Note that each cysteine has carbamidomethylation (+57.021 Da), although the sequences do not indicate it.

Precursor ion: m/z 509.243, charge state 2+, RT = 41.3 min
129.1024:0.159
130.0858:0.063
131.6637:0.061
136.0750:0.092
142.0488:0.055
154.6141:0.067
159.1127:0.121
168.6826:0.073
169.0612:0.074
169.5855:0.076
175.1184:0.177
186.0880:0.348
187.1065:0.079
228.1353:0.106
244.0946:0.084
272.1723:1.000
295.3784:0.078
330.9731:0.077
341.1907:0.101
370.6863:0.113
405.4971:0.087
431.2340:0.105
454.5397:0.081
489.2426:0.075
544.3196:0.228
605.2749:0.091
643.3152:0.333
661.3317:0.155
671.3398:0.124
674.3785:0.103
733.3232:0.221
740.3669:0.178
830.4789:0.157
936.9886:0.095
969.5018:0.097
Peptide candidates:
#1 GQVQMSDPR	99%
Modifications: none | Chemical formula: C40H68N14O15S | Theoretical neutral mass: 1016.4709 Da | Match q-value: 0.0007 | Organism: Homo sapiens | Measured neutral mass: 1016.471 Da
Peaks accounted for:
129.1024:0.159 [?]
130.0858:0.063 [?]
131.6637:0.061 [?]
136.0750:0.092 [?]
142.0488:0.055 [?]
154.6141:0.067 [?]
159.1127:0.121 [?]
168.6826:0.073 [?]
169.0612:0.074 [b(2)-17]
169.5855:0.076 [?]
175.1184:0.177 [y(1)]
186.0880:0.348 [b(2)]
187.1065:0.079 [?]
228.1353:0.106 [?]
244.0946:0.084 [?]
272.1723:1.000 [y(2)]
295.3784:0.078 [?]
330.9731:0.077 [?]
341.1907:0.101 [?]
370.6863:0.113 [?]
405.4971:0.087 [?]
431.2340:0.105 [?]
454.5397:0.081 [?]
489.2426:0.075 [?]
544.3196:0.228 [?]
605.2749:0.091 [y(5)]
643.3152:0.333 [?]
661.3317:0.155 [?]
671.3398:0.124 [?]
674.3785:0.103 [?]
733.3232:0.221 [y(6)]
740.3669:0.178 [?]
830.4789:0.157 [?]
936.9886:0.095 [?]
969.5018:0.097 [?]

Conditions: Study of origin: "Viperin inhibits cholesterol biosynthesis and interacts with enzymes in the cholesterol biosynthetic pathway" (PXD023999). Biological source: Homo sapiens. Sample conditions: strain: HEK293T; material: cells; genotype: 3x-FLAG empty vector; treatment: anti-FLAG pull-down; extract: anti-FLAG immunoprecipitation. Cleavage enzyme: trypsin. Mass spectrometer Orbitrap Fusion, fragmentation HCD.